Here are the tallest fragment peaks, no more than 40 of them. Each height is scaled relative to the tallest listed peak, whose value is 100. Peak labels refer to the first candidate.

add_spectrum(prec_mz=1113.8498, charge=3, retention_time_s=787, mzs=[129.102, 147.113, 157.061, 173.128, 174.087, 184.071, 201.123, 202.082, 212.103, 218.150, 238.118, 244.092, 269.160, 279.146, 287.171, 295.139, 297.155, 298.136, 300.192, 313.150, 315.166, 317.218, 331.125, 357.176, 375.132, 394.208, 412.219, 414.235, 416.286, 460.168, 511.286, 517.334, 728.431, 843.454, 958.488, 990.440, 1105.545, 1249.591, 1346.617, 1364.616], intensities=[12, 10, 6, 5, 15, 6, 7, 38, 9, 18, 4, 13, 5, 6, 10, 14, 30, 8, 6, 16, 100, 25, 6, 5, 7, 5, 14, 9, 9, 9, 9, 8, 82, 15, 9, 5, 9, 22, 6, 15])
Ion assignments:
y1+ 147.113
y2+ 218.150
y3+ 317.218
y4+ 416.286
y5+ 517.334
y7+ 728.431
y8+ 843.454
y9+ 958.488
y10+ 1105.545
b2+ 202.082
b3+ 315.166
b4+ 414.235
y1-H2O+ 129.102
y2-NH3+ 201.123
y3-NH3+ 300.192
y13-H2O+ 1346.617
b2-H2O+ 184.071
b3-H2O+ 297.155
b3-NH3+ 298.136
a2+ 174.087
a3+ 287.171
int(PN) 212.103
int(EN) 244.092
int(PNT-H2O) 295.139
int(PNT) 313.150
int(SEN) 331.125
int(LDQ) 357.176
int(NEM) 375.132
int(PNTV) 412.219
int(SENE) 460.168
int(PNTVV) 511.286
Candidate: NSLVSENEMMNEKLDQLDGSFDDPNTVVAK
How sure: fairly confident
Formula: C139H223N37O54S2; Observed mass: 3338.528 Da; Residues the ladder does not order: N1-S2, S5-S20, P24-N25

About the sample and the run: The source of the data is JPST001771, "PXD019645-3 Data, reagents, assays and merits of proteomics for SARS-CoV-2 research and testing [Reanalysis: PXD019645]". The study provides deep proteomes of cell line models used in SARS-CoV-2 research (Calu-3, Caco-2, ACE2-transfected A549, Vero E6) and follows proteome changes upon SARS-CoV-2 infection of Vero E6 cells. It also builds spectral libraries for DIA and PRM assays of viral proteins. Sample details: material: cells. The enzyme used for digestion was trypsin. Measurements were performed with Orbitrap Fusion Lumos as the instrument.